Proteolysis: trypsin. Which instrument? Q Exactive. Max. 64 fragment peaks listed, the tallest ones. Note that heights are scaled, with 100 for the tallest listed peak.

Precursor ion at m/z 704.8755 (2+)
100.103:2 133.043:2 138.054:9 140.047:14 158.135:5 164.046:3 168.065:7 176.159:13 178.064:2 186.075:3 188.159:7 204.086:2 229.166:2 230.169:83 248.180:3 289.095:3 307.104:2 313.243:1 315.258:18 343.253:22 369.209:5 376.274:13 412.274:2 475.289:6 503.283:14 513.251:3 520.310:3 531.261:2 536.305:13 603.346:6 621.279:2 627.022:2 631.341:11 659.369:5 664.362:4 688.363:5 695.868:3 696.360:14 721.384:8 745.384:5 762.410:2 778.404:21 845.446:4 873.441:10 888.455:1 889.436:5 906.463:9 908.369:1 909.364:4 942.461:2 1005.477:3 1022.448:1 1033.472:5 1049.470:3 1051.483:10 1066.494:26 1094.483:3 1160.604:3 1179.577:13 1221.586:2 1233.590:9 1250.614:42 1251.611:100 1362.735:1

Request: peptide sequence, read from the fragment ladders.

In neutral form, the 2+ precursor at m/z 704.8755 has a mass of 1407.736 Da.

From the C-terminus, the y series, with water plus one proton (19.018) as its origin:
y1 376.274: +357.256 = K(+229.16)
y2 536.305: +160.031 = C(+57.02)
y3 664.362: +128.057 = Q
y4 721.384: +57.022 = G
y5 778.404: +57.020 = G
y6 906.463: +128.059 = Q
y7 1066.494: +160.031 = C(+57.02)
Step from the last y ion to MH+: 342.25 = L/I with the terminal +229.16

b ladder (N-terminus first), start = proton (1.007):
b1 343.253: +342.246 = L/I with the terminal +229.16
b2 503.283: +160.030 = C(+57.02)
b3 631.341: +128.058 = Q
b4 688.363: +57.022 = G
b5 745.384: +57.021 = G
b6 873.441: +128.057 = Q
b7 1033.472: +160.031 = C(+57.02)
Taking water and the last b ion from MH+ leaves 357.26 = K(+229.16)

Sequence matched: (tmt)-LC(cam)QGGQC(cam)K(tmt) (theoretical mass 1407.737 Da). These steps cannot tell L from I.

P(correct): 0.99
What each peak is:
- immonium C(cam), 133.043
- intact tag, 230.169
- a1, 315.258
- b1, 343.253
- y1, 376.274
- a2, 475.289
- b2, 503.283
- y2, 536.305
- a3, 603.346
- b3, 631.341
- y3, 664.362
- b4, 688.363
- p-18^2+, 695.868
- p-17^2+, 696.360
- y4, 721.384
- b5, 745.384
- y5, 778.404
- a6, 845.446
- b6, 873.441
- y6-17, 889.436
- y6, 906.463
- a7, 1005.477
- b7, 1033.472
- y7-17, 1049.470
- y7, 1066.494